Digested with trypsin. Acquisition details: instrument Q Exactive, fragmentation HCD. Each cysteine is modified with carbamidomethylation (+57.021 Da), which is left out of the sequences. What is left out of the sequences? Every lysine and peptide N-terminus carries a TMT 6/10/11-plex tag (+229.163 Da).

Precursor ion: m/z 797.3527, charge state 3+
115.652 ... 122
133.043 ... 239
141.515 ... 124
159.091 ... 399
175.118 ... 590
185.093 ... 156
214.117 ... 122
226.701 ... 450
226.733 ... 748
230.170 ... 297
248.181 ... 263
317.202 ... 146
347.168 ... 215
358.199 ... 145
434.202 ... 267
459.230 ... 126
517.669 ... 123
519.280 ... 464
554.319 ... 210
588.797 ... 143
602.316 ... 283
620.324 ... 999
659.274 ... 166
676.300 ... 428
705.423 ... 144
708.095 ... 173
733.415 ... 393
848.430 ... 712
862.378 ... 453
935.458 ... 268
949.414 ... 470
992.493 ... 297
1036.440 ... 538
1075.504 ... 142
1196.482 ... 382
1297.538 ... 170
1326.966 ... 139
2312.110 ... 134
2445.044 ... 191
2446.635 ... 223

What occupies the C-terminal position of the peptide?
R, that is, arginine.

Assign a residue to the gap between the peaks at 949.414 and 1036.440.
A difference of 87.026 is observed; it matches serine (S), residue mass 87.032.

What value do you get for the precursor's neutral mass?
Subtract 1.00728 from the m/z and multiply the result by 3: 2389.036 Da.

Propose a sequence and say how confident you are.
SMATLDSGTTCSSWNQSGDR (0.99)

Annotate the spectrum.
133.043 [immonium C(cam)], 159.091 [immonium W], 175.118 [y1], 230.170 [whole tag], 317.202 [b1], 347.168 [y3], 434.202 [y4], 519.280 [b3], 602.316 [b4-H2O], 620.324 [b4], 659.274 [y6-NH3], 676.300 [y6], 705.423 [a5], 733.415 [b5], 848.430 [b6], 862.378 [y7], 935.458 [b7], 949.414 [y8], 992.493 [b8], 1036.440 [y9], 1075.504 [b9-H2O], 1196.482 [y10], 1297.538 [y11]

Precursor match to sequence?
Error in ppm: -4.8 (calculated m/z 797.3565).

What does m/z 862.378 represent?
The signal at m/z 862.378 corresponds to y7, namely the last 7 residues (WNQSGDR), charge 1+.